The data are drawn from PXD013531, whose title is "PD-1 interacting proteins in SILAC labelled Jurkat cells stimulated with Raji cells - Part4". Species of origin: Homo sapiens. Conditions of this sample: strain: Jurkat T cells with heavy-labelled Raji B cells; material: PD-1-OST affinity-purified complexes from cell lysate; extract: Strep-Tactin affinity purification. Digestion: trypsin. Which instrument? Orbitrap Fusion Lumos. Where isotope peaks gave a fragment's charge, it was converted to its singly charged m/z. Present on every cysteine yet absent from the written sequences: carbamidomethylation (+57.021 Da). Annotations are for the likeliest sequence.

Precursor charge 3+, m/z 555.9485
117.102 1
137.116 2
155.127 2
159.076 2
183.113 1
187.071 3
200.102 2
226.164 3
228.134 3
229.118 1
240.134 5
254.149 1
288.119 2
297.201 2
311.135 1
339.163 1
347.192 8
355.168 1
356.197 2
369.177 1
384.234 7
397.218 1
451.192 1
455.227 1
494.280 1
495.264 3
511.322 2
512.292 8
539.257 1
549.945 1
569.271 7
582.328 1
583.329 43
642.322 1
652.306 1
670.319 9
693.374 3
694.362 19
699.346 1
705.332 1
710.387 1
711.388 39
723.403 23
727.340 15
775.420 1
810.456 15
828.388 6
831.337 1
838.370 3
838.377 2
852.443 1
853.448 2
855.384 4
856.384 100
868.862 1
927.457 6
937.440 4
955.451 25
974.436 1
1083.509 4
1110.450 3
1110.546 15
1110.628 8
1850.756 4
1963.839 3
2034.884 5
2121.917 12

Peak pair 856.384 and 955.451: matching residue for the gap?
Subtraction gives 99.067, which matches the residue mass of valine (V) (99.068).

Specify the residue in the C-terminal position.
The residue is lysine (K).

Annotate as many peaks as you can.
856.38,b_7
583.33,y_6
711.39,y_7
955.45,b_8
694.36,y_7-NH3
727.34,b_6
810.46,y_8
670.32,b_5
347.19,y_7-H2O++
512.29,y_5
569.27,b_4
384.23,y_4
927.46,a_8
828.39,a_7
1083.51,b_9
937.44,b_8-H2O
228.13,int VQ
693.37,y_7-H2O
226.16,y_2
495.26,y_5-NH3
838.37,b_7-H2O
187.07,int GE
356.20,y_7++
155.13,y_1
297.20,y_3
159.08,int TG
137.12,y_1-H2O
200.10,int QA
288.12,int ETG
494.28,y_5-H2O
229.12,int EV
397.22,y_8-NH3++
355.17,b_6-H2O++
652.31,b_5-H2O
254.15,b_2
642.32,a_5
699.35,a_6
549.95,p-H2O+++

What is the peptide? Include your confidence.
SR[Label:13C(6)15N(4)]WETGEVQAQSAAK[Label:13C(6)15N(2)]
Assignment confidence: very strong

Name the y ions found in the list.
y1, y2, y3, y4, y5, y6, y7 and y8.

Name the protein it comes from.
Lymphocyte-specific protein 1 (LSP1, P33241), residues 265 to 279.

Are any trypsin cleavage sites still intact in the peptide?
Zero.